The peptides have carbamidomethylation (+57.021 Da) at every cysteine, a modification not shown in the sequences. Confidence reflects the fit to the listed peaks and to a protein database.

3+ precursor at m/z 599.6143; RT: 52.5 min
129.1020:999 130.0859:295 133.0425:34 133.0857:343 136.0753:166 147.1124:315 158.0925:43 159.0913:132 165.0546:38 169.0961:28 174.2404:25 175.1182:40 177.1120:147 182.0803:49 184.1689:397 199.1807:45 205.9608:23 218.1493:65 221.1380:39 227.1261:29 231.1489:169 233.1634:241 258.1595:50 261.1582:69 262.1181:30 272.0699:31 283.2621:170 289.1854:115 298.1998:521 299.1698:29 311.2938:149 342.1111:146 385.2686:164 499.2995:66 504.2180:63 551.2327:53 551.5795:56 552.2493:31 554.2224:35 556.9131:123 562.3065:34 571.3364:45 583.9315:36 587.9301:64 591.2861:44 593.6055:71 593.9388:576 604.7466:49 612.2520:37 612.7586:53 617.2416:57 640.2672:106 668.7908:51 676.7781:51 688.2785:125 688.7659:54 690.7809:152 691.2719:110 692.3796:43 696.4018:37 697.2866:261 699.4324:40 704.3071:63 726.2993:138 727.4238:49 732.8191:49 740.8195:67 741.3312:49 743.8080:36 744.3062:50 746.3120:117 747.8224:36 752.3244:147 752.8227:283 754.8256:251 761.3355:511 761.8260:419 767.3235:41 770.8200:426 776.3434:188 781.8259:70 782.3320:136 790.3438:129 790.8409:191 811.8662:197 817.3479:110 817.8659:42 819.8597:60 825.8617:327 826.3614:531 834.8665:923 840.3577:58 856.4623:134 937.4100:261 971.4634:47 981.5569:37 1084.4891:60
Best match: KFNALFAQGNYSEAAK and a calcium ion in place of two protons (+37.947 Da), position not fixed by the fragments (fairly confident, 90%)
Measured neutral mass: 1795.821 Da
Annotated peaks: 129.1020 = y1-H2O, 130.0859 = y1-NH3, 136.0753 = Imm-Y, 147.1124 = y1, 218.1493 = y2, 258.1595 = b2-H2O, 289.1854 = y3, 299.1698 = internal NAL, 556.9131 = y15^3, 593.6055 = precursor-H2O^3, 593.9388 = precursor-NH3^3, 612.2520 = y11^2, 612.7586 = y11^2 iso1, 668.7908 = y12^2, 704.3071 = y13^2, 746.3120 = b13-NH3^2, 752.3244 = y14-H2O^2, 752.8227 = y14-NH3^2, 754.8256 = b13^2, 761.3355 = y14^2, 781.8259 = b14-NH3^2, 790.3438 = b14^2, 790.8409 = b14^2 iso1, 817.3479 = b15-NH3^2, 825.8617 = b15^2, 826.3614 = y15-NH3^2, 834.8665 = y15^2

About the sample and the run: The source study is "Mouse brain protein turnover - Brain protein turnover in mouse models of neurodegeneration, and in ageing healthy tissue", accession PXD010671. Species sampled: Mus musculus. Experimental condition: medium: heavy lysine (13C6-lysine) diet. Digestion: trypsin. Measured on Q Exactive (HCD).